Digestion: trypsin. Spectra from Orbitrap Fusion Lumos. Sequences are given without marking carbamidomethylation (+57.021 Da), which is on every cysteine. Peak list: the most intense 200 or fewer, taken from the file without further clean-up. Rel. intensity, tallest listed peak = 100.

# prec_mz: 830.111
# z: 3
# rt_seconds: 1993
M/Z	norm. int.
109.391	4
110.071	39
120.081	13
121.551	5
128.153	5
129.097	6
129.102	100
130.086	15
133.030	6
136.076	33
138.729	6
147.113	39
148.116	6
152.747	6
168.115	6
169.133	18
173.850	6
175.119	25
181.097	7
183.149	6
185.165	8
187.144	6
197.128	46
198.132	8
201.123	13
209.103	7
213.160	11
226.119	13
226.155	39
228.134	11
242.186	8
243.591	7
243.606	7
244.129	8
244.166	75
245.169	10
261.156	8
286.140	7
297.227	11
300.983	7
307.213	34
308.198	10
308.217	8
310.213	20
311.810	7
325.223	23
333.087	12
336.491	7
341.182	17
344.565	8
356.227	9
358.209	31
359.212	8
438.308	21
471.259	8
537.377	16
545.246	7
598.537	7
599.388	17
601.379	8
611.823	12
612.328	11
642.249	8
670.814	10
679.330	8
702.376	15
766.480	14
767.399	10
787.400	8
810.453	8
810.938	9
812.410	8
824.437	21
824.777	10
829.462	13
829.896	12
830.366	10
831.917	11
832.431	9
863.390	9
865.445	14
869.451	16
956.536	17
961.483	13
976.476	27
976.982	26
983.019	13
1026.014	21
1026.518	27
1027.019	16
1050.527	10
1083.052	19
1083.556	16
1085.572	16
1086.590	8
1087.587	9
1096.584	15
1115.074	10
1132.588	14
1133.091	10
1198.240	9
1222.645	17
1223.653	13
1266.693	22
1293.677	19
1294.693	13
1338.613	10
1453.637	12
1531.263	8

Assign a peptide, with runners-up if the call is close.
KPVIVCGDLNVAHEEIDLKNPK [99%]

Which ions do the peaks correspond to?
110.071 immonium H, 129.102 y1-H2O, 130.086 y1-NH3, 147.113 y1, 148.116 y1 13C, 169.133 internal-PV-CO, 185.165 internal-VI-CO, 197.128 internal-PV, 198.132 internal-PV 13C, 209.103 internal-AH, 213.160 internal-VI, 226.155 b2, 228.134 internal-LN, 242.186 internal-LK, 244.166 y2, 245.169 y2 13C, 286.140 internal-GDL, 297.227 a3, 307.213 b3-H2O, 308.198 b3-NH3, 308.217 b3-H2O 13C, 310.213 internal-PVI, 325.223 b3, 333.087 internal-CGD, 341.182 y3-NH3, 356.227 internal-LKN, 358.209 y3, 359.212 y3 13C, 438.308 b4, 471.259 internal-DLKN, 537.377 b5, 599.388 y5, 611.823 y10^2, 612.328 y10^2 13C, 702.376 b13^2, 810.453 y14^2, 824.437 parent-NH3^3, 824.777 parent-NH3^3 13C, 869.451 b8, 956.536 y8, 976.476 y17^2, 976.982 y17^2 13C, 1026.014 y18^2, 1026.518 y18^2 13C, 1027.019 y18^2 13C2, 1085.572 y9, 1096.584 b10, 1222.645 y10, 1223.653 y10 13C, 1266.693 b12, 1293.677 y11

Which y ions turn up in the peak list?
y1, y2, y3, y5, y8, y9, y10, y11, y14, y17 and y18.

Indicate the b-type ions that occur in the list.
b2, b3, b4, b5, b8, b10, b12 and b13.

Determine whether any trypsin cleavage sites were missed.
After K19; 1 in total.

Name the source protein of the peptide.
Exodeoxyribonuclease III (xth, A0A0H5B0A6), residues 137 to 158.